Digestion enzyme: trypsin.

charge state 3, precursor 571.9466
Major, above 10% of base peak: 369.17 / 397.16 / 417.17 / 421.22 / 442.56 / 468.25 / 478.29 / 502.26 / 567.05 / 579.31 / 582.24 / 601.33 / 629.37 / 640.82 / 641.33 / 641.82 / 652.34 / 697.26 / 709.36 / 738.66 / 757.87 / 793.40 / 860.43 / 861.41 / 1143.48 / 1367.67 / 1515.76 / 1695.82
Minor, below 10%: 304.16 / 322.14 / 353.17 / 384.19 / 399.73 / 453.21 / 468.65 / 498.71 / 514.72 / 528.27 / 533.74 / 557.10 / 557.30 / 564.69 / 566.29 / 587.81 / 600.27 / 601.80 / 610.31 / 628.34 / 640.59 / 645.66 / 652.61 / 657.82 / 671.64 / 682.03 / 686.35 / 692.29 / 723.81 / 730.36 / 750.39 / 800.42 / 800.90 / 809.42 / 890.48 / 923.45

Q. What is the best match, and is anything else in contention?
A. QAFSPSHVC[Carbamidomethyl]VVTPER - confident, 99%

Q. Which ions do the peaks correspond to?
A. 1367.67 = y12, 369.17 = b7-H2O^2+, 860.43 = y7, 640.82 = y11^2+, 601.33 = y5, 421.22 = internal PSHV, 502.26 = y4, 793.40 = y14^2+, 417.17 = b4-NH3, 757.87 = y13^2+, 304.16 = y2, 498.71 = b9-H2O^2+, 384.19 = y3-NH3, 600.27 = b6-H2O

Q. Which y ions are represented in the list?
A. y2, y4, y5, y7, y11, y12, y13 and y14.

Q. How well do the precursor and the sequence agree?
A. A theoretical m/z of 571.9508 puts the error at -7.3 ppm.

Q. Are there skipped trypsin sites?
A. No missed sites.